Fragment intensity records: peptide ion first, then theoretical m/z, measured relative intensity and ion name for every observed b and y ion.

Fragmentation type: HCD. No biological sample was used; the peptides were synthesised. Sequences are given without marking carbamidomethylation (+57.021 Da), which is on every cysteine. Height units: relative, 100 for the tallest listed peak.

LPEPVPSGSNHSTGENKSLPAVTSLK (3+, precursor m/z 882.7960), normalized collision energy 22
m=211.144 i=18 b2
m=340.187 i=60 b3
m=448.277 i=6 y4
m=536.308 i=39 b5
m=672.380 i=5 y13 2+
m=715.435 i=14 y7
m=722.904 i=5 y14 2+
m=745.350 i=10 b15 2+
m=766.420 i=7 y15 2+
m=802.371 i=6 b16 2+
m=866.418 i=18 b17 2+
m=915.551 i=15 y9
m=966.477 i=12 b19 2+
m=1056.040 i=100 y21 2+
m=1154.101 i=74 y23 2+
m=1218.622 i=15 y24 2+

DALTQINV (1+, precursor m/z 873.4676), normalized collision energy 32
m=187.071 i=56 b2
m=232.129 i=17 y2
m=300.155 i=100 b3
m=401.203 i=49 b4
m=529.262 i=34 b5
m=642.346 i=23 b6

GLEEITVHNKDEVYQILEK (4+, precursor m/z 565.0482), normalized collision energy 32
m=147.113 i=38 y1
m=171.113 i=100 b2
m=276.155 i=34 y2
m=300.155 i=7 b3
m=389.239 i=45 y3
m=397.226 i=10 y6 2+
m=429.198 i=4 b4
m=446.761 i=3 y7 2+
m=460.245 i=4 y11 3+
m=502.324 i=40 y4
m=505.932 i=9 y12 3+
m=538.954 i=3 y13 3+
m=542.282 i=2 b5
m=561.301 i=2 b10 2+
m=572.637 i=13 y14 3+
m=610.332 i=20 y15 3+
m=630.382 i=32 y5
m=632.843 i=3 y10 2+
m=643.330 i=2 b6
m=653.346 i=9 y16 3+
m=683.336 i=1 b12 2+
m=689.864 i=19 y11 2+
m=696.360 i=18 y17 3+
m=704.360 i=1 b18 3+
m=732.870 i=2 b13 2+
m=758.394 i=79 y12 2+
m=793.445 i=73 y6
m=807.928 i=24 y13 2+
m=814.402 i=1 b14 2+
m=858.452 i=59 y14 2+
m=878.431 i=2 b15 2+
m=892.514 i=21 y7
m=914.994 i=34 y15 2+
m=979.515 i=4 y16 2+
m=1021.556 i=12 y8
m=1136.583 i=14 y9
m=1264.678 i=6 y10
m=1378.721 i=6 y11

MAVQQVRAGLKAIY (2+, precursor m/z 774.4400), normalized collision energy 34
m=182.081 i=9 y1
m=203.085 i=75 b2
m=295.165 i=10 y2
m=302.153 i=21 b3
m=430.212 i=8 b4
m=471.253 i=4 b9 2+
m=494.297 i=6 y4
m=527.795 i=1 b10 2+
m=558.270 i=6 b5
m=591.842 i=6 b11 2+
m=623.867 i=2 y11 2+
m=627.361 i=100 b12 2+
m=657.339 i=2 b6
m=673.401 i=2 y12 2+
m=683.903 i=11 b13 2+
m=708.920 i=1 y13 2+
m=735.440 i=1 y7
m=813.440 i=8 b7
m=884.477 i=3 b8
m=891.541 i=9 y8
m=941.499 i=10 b9
m=990.609 i=8 y9
m=1054.583 i=27 b10
m=1118.668 i=12 y10
m=1182.678 i=16 b11
m=1246.727 i=13 y11
m=1253.715 i=9 b12
m=1345.795 i=5 y12
m=1416.832 i=2 y13